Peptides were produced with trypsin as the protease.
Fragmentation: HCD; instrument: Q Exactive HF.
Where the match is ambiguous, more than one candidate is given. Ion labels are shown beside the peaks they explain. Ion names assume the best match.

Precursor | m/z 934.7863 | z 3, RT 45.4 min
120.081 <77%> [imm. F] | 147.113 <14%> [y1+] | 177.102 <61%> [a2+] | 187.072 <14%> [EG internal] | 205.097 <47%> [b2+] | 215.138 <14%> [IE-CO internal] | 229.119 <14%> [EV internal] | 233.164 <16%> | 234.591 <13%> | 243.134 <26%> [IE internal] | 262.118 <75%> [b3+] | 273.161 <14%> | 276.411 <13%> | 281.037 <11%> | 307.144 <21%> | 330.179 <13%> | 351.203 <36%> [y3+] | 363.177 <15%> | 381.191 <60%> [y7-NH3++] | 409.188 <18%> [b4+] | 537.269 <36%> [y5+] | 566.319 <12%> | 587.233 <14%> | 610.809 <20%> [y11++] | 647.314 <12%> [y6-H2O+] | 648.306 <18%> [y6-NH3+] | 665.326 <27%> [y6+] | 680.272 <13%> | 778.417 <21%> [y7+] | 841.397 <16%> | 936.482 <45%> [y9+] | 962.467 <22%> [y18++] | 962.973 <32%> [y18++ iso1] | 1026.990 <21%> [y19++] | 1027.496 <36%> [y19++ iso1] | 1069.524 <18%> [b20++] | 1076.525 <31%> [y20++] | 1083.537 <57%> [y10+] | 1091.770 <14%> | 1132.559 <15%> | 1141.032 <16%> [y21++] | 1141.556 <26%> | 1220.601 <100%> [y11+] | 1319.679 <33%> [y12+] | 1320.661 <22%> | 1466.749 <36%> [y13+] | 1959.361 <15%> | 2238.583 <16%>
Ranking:
1) GFGFIEVEGGEDVFVHFSAIQGEGFK	very strong, 99%
Precursor error: +1.2 ppm; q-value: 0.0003; Measured neutral mass: 2801.337 Da; Order not fixed by the main ion series: G1-F2, G9-V13, S18-A19, G22-E23, G24-F25